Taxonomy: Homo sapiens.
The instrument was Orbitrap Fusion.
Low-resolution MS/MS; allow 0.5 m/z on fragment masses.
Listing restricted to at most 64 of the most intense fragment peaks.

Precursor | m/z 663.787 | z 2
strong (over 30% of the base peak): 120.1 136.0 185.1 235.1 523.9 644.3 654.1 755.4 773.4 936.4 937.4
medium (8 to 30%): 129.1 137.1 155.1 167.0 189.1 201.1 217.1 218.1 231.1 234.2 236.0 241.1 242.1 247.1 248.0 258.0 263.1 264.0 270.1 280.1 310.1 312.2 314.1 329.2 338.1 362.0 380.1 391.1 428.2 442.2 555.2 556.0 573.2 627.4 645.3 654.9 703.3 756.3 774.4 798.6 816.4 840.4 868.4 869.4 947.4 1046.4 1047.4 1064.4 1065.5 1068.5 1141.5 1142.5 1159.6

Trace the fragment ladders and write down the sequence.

The precursor at m/z 663.787, charge 2+, has a neutral mass of 1325.559 Da.

y ladder as read from the C-terminus, with water plus a proton (19.018) as the base:
y ion 185.1: +166.1 = an unassigned stretch
y ion 314.1: +129.0 = E
y ion 442.2: +128.1 = K/Q
y ion 573.2: +131.0 = M
y ion 644.3: +71.1 = A
y ion 773.4: +129.1 = E
y ion 936.4: +163.0 = Y
y ion 1064.4: +128.0 = K/Q
Final y -> MH+: 262.2 = a mass that would fit D + F, or D + M(+15.99), or M + M, or V + Y

Stepping through the b ions from the N-terminus, beginning from a proton (1.007):
b2 263.1: +262.1 = a mass that would fit D + F, or D + M(+15.99), or M + M, or V + Y
b3 391.1: +128.0 = K/Q

From these steps alone: {262.1}(K/Q)YEAM(K/Q)E{166.1}.

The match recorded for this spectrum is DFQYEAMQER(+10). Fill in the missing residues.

DF weighs 262.095, for the gap of 262.1.
R(+10) weighs 166.109, for the gap of 166.1.
The peptide's calculated mass is 1325.559 Da.

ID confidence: 99%
Matched peaks: 120.1 (F immonium) | 136.0 (Y immonium) | 167.0 (y1-18) | 185.1 (y1) | 235.1 (a2) | 263.1 (b2) | 314.1 (y2) | 391.1 (b3) | 442.2 (y3) | 523.9 (y8-18^2) | 555.2 (y4-18) | 573.2 (y4) | 644.3 (y5) | 645.3 (y5 M+1) | 773.4 (y6) | 774.4 (y6 M+1) | 936.4 (y7) | 937.4 (y7 M+1) | 1046.4 (y8-18) | 1047.4 (y8-17) | 1064.4 (y8) | 1065.5 (y8 M+1)